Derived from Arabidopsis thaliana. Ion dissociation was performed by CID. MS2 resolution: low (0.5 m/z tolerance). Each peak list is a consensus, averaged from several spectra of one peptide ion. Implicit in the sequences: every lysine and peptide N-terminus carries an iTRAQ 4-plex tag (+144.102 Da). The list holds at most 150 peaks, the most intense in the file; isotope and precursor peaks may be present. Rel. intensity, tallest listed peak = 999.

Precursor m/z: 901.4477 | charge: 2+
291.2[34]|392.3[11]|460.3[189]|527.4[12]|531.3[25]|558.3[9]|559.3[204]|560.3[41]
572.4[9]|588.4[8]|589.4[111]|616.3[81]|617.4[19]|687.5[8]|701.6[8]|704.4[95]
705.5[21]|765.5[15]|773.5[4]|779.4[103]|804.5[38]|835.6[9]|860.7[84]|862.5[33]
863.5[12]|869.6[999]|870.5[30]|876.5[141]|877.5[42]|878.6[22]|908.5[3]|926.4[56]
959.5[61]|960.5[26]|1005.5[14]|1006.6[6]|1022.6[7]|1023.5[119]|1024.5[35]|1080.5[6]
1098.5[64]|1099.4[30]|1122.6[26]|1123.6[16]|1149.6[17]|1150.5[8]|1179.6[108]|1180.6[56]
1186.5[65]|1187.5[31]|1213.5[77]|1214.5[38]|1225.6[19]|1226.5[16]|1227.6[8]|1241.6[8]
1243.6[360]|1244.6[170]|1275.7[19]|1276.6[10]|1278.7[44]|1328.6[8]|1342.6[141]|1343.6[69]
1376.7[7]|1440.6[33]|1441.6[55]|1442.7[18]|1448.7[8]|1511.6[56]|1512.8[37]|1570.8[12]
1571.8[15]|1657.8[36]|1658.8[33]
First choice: SEVVGYM(+15.99)GDDNLAK
Posterior probability: 99%
Mods: oxidation on M7
Chemical formula: C71[13C]6H124N18[15N]2O27S
Monoisotopic mass: 1800.8808 Da
Intensity explained: 57%
Cleavages seen: 10 of 13
Protein match: Malate dehydrogenase 1, mitochondrial (At1g53240, Q9ZP06)
Protein positions: 80-93
Taxon: Arabidopsis thaliana
Residues the ladder does not order: S1-E2, G8-D9, N11-L12
Matched peaks: y1 291.2, b3 460.3, a4 531.3, b4 559.3, b4 isotope 560.3, y4 589.4, b5 616.3, b5 isotope 617.4, y5 704.4, y5 isotope 705.5, b6 779.4, y7 876.5, y7 isotope 877.5, b7-H2O 908.5, b7 926.4, y8 1023.5, y8 isotope 1024.5, b9-H2O 1080.5, b9 1098.5, b9 isotope 1099.4, y9 1186.5, y9 isotope 1187.5, b10 1213.5, b10 isotope 1214.5, y10 1243.6, y10 isotope 1244.6, y11 1342.6, y11 isotope 1343.6, b12 1440.6, y12 1441.6, y12 isotope 1442.7, b13 1511.6, b13 isotope 1512.8